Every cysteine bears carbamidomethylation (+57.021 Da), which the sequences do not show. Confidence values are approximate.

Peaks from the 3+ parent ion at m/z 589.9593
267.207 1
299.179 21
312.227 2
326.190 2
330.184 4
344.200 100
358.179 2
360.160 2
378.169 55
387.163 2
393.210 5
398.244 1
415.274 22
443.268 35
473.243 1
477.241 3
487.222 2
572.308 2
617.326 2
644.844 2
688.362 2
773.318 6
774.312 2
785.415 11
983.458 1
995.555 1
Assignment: HYQTNEPIPADVVER, probable
Molecular formula: C77H118N22O26
Mass error: -1.5 ppm
Explained intensity: 10%
Observed mass: 1766.856 Da
Stretches of unproven order: H1-E6, P7-I8, D11-R15
Peak identities: b6²⁺ at 387.163 | y7²⁺ at 393.210 | y5 at 617.326 | y6 at 688.362 | b6 at 773.318 | y7 at 785.415 | b8 at 983.458 | y9 at 995.555

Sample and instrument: The sample derives from Myxococcus xanthus. The proteins underwent trypsin digestion. MS2 spectra: HCD, acquired on Orbitrap Exploris 480.